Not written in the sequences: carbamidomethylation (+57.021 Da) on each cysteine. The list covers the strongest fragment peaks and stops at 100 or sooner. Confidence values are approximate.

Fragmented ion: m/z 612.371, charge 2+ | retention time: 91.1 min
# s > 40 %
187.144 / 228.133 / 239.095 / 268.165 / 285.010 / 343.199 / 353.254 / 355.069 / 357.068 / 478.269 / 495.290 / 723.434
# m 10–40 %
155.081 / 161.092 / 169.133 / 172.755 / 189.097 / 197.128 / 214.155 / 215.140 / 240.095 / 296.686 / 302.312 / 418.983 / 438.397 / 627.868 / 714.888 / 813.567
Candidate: TIQLPGLINIAA (0.55)
Precursor neutral mass: 1222.727 Da
Marked peaks: y2 = 161.092 | a2 = 187.144 | b2-18 = 197.128 | b2 = 215.140 | internal LPG = 268.165 | b3 = 343.199 | internal PGLIN = 495.290 | b7 = 723.434

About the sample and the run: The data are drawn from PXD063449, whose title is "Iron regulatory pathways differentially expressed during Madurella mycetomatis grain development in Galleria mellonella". In terms of species, the sample is from Madurella mycetomatis. Conditions of this sample: strain: MM55; material: mycelia; treatment: iron limitation; time: 7 days; medium: iron-deplete yeast nitrogen base with glucose and glutamine, pH 6.5; extract: SDS lysate, FASP tryptic digest. The digesting enzyme was trypsin. The instrument in this experiment was Q Exactive; ions were fragmented by HCD.